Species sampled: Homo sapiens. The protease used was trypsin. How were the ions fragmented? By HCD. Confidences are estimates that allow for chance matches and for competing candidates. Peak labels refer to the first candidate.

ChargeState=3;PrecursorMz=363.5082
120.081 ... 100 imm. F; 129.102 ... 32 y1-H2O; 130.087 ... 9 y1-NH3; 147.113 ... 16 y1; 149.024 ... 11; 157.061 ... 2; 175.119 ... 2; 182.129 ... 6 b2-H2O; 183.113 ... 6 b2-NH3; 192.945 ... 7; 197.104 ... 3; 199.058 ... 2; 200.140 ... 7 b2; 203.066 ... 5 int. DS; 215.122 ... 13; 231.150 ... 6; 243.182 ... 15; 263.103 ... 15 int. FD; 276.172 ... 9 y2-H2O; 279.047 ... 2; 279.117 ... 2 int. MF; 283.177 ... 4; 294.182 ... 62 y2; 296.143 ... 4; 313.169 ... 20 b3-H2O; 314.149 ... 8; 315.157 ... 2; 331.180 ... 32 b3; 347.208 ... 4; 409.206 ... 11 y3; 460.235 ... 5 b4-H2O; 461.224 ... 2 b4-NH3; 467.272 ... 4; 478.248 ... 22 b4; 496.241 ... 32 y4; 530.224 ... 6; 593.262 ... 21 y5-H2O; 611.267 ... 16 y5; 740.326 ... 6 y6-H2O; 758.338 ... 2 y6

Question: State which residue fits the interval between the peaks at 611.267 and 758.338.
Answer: The spacing of 147.071 matches phenylalanine (F), whose residue mass is 147.068.

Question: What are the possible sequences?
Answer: KAMFDSDFK, 0.99

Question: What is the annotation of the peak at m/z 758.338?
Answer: m/z 758.338 is identified as y6, representing the last 6 residues (FDSDFK), charge 1+.

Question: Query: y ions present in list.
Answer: y1, y2, y3, y4, y5 and y6.

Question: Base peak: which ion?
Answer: m/z 120.081 is identified as imm. F, representing the immonium ion of phenylalanine.

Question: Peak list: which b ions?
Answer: b2, b3 and b4.